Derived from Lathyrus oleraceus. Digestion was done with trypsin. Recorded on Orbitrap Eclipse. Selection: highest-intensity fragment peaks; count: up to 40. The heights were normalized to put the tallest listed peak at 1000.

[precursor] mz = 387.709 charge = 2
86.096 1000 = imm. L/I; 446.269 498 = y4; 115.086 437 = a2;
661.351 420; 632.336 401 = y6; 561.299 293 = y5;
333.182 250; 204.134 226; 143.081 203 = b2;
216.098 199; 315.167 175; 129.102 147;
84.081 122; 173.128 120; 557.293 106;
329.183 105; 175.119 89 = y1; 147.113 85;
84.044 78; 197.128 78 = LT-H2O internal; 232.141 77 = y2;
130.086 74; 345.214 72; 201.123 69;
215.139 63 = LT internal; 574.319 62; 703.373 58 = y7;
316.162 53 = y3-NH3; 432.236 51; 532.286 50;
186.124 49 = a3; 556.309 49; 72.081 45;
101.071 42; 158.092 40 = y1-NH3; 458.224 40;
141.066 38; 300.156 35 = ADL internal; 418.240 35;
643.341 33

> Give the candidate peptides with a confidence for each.
AAADLTGR
Confidence: 0.99

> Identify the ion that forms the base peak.
mz=86.096; ion=imm. L/I; description=the immonium ion of leucine or isoleucine

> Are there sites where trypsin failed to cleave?
There are none.

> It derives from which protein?
Myb-like domain-containing protein (KIW84_054049, A0A9D5AGZ2, Pisum sativum), residues 316 to 323; number of other genes with the same peptide: 1.

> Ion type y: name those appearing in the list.
y1, y2, y4, y5, y6 and y7.